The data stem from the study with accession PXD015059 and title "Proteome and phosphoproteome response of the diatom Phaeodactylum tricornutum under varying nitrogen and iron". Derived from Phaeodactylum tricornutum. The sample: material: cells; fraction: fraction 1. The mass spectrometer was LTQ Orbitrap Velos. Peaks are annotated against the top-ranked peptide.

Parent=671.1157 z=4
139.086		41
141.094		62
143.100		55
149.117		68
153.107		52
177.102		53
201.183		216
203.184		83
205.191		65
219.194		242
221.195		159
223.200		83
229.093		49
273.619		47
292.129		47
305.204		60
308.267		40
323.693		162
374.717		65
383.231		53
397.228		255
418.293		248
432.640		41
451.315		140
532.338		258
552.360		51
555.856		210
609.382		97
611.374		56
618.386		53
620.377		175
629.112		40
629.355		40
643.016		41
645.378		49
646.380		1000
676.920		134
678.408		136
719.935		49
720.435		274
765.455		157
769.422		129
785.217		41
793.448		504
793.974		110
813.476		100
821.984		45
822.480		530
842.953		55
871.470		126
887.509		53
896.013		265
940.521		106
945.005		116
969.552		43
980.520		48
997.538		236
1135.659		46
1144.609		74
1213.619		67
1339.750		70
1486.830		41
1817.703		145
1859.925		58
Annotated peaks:
- 229.093: internal NN
- 292.129: internal GFS
- 418.293: b1+
- 451.315: y1+
- 532.338: b2+
- 552.360: y2+
- 555.856: y5-H3PO4++
- 609.382: y3+
- 618.386: a3+
- 620.377: y6-H3PO4++
- 629.355: b3-NH3+
- 646.380: b3+
- 676.920: y7-H3PO4++
- 678.408: y4-H3PO4+
- 720.435: y8-H3PO4++
- 765.455: a4+
- 769.422: y8++
- 793.448: b4+
- 793.974: y9-H3PO4++
- 822.480: y10-H3PO4++
- 842.953: y9++
- 871.470: y10++
- 896.013: y11-H3PO4++
- 940.521: b5+
- 945.005: y11++
- 969.552: y12-H3PO4++
- 980.520: b6-NH3+
- 997.538: b6+
- 1144.609: b7+
- 1213.619: b8-H2O+
Interpretation: (+304.21)-LNNFFGFSIEK(+304.21)S(+79.97)GTK(+304.21) 98%
Modified residues: an iTRAQ 8-plex tag on the N-terminus, an iTRAQ 8-plex tag on K11, phosphorylation on S12 and an iTRAQ 8-plex tag on K15
Chemical formula: C99[13C]21H190N28[15N]3O35P
Calculated mass: 2680.4394 Da
Mass error: -2.1 ppm
Backbone bonds with an ion: 10 of 14
Observed mass: 2680.434 Da
Residues the ladder does not order: S8-S12